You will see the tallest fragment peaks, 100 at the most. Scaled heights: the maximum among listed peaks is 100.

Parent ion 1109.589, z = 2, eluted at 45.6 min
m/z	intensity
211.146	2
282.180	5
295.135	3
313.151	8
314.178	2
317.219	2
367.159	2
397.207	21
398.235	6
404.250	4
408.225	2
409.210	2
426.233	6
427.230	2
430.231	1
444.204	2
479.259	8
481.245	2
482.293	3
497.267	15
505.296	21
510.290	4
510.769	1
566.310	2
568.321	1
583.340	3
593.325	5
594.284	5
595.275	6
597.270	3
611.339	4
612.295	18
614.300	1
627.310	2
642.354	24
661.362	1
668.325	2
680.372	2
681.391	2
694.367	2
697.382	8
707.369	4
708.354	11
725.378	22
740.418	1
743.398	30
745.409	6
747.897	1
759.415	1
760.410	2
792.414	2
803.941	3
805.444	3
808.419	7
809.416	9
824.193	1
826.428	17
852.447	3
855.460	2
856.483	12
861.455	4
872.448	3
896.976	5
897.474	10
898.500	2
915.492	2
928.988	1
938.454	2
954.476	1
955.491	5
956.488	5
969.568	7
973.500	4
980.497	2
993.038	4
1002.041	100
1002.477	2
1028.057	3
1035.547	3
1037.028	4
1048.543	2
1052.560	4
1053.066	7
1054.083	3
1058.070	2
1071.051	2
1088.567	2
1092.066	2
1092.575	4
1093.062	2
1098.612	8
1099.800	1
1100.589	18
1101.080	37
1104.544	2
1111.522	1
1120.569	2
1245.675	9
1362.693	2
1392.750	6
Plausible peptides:
1) NTPIADLTFFELLTHTSGLK, 99%
Theoretical neutral mass: 2217.1681 Da; Bond coverage: 17 of 19; Measured neutral mass: 2217.163 Da
What each peak is: [(282.180, "PIA internal"), (295.135, "b3-H2O"), (313.151, "b3"), (317.219, "y3"), (397.207, "PIAD internal"), (398.235, "a4"), (404.250, "y4"), (408.225, "b4-H2O"), (409.210, "b4-NH3"), (426.233, "b4"), (479.259, "b5-H2O"), (497.267, "b5"), (505.296, "y5"), (510.290, "PIADL internal"), (594.284, "b6-H2O"), (595.275, "b6-NH3"), (611.339, "PIADLT internal"), (612.295, "b6"), (642.354, "y6"), (697.382, "a7"), (707.369, "b7-H2O"), (708.354, "b7-NH3"), (725.378, "b7"), (743.398, "y7"), (803.941, "y14^2"), (808.419, "b8-H2O"), (826.428, "b8"), (852.447, "y15-H2O^2"), (856.483, "y8"), (861.455, "y15^2"), (896.976, "y16^2"), (897.474, "y16^2 M+1"), (955.491, "b9-H2O"), (956.488, "b9-H2O M+1"), (969.568, "y9"), (973.500, "b9"), (993.038, "y18-H2O^2"), (1002.041, "y18^2"), (1052.560, "y19^2"), (1053.066, "y19^2 M+1"), (1098.612, "y10"), (1100.589, "prec-H2O^2"), (1101.080, "prec-NH3^2"), (1120.569, "b10"), (1245.675, "y11"), (1362.693, "b12"), (1392.750, "y12")]

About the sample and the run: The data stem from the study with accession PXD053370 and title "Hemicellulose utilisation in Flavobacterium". The specimen is from Flavobacterium sp. F52. Sample details: strain: DSM2064 (UW101); material: whole cells; medium: minimal A medium with glucose. For digestion, trypsin was used. Spectra were acquired on Orbitrap Fusion.